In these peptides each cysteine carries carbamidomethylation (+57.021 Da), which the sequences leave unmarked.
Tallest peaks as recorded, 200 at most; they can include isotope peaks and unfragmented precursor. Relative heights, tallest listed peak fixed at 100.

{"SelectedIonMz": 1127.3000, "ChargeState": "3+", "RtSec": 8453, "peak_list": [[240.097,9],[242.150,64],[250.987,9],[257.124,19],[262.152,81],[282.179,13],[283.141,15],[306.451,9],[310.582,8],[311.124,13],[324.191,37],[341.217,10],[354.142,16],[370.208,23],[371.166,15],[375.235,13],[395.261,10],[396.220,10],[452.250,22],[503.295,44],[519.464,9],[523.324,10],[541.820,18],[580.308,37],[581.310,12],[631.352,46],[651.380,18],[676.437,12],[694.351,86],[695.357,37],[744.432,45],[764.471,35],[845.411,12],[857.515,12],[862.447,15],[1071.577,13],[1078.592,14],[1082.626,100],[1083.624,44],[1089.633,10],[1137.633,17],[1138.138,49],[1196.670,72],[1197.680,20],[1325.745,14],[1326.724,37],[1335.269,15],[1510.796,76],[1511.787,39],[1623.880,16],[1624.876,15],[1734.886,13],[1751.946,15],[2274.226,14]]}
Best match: QVIQQNPALLPALLQQLGQENPQLLQQISR with an M+1 precursor (prob. 85%)
Theoretical neutral mass: 3377.8783 Da
Share of listed intensity explained: 83%
Bond coverage: 13 of 29
From protein: UV excision repair protein RAD23 homolog A (RAD23A, P54725)
Precursor neutral mass: 3378.878 Da (M+1 peak)
Order taken from the database: Q1-I3, Q4-L10, P11-Q15, G18-E20, P22-Q23, S29-R30
Peak assignments: 262.152 y2; 375.235 y3; 503.295 y4; 631.352 y5; 744.432 y6; 857.515 y7; 1082.626 y9; 541.820 y9 2+; 1196.670 y10; 1510.796 y13; 1623.880 y14; 1751.946 y15; 2274.226 y20; 1137.633 y20 2+; 341.217 b3; 1734.886 y15-NH3; 1325.745 y24-H2O 2+; 324.191 b3-NH3; 452.250 b4-NH3; 580.308 b5-NH3; 694.351 b6-NH3; 862.447 b8-NH3; 242.150 internal IQ; 257.124 internal QQ; 282.179 internal PAL; 283.141 internal NPA; 370.208 internal IQQ; 371.166 internal QQN; 523.324 internal PALLQ; 651.380 internal PALLQQ; 581.310 b5-NH3 isotope; 695.357 b6-NH3 isotope; 1083.624 y9 isotope; 1138.138 y20 2+ isotope; 1197.680 y10 isotope; 1511.787 y13 isotope; 1624.876 y14 isotope

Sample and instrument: The sample was taken from Homo sapiens. Recorded for this sample: material: cord blood-derived erythroid cells; fraction: SCX fraction 4; method: Q Exactive, label-free. The digestion used trypsin. Spectra were acquired by HCD fragmentation.